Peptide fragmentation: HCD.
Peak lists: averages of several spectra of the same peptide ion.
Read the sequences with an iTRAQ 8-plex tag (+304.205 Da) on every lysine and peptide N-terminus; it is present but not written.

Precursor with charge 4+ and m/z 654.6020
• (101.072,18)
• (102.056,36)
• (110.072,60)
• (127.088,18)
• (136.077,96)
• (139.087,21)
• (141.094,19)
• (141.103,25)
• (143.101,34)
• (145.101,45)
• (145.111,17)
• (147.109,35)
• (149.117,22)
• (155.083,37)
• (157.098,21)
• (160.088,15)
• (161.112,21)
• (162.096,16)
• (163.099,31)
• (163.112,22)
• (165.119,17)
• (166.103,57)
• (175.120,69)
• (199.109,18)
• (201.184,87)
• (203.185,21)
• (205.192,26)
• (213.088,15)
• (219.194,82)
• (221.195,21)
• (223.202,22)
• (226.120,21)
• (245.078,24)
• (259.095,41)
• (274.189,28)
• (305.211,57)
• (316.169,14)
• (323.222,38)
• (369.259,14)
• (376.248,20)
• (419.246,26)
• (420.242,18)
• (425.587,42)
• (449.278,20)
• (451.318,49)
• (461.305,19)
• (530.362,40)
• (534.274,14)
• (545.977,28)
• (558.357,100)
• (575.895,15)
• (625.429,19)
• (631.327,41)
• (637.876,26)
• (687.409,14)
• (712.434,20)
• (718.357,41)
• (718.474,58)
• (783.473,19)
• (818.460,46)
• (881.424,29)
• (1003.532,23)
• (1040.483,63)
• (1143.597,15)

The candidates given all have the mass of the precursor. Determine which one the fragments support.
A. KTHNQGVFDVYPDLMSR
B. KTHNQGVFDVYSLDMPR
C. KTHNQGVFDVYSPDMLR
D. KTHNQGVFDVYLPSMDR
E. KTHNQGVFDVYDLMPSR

C
Ion matches (b and y): 9 for A, 11 for B, 13 for C, 9 for D and 9 for E.

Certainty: 0.99
Fragment matches: [(101.072, "Q immonium"), (110.072, "H immonium"), (136.077, "Y immonium"), (175.120, "y1"), (305.211, "tag ion"), (316.169, "y5²⁺"), (369.259, "b1²⁺"), (419.246, "y3"), (425.587, "b6³⁺"), (534.274, "y4"), (545.977, "b9³⁺"), (631.327, "y5"), (637.876, "b6²⁺"), (687.409, "b7²⁺"), (718.357, "y6"), (818.460, "b9²⁺"), (881.424, "y7")]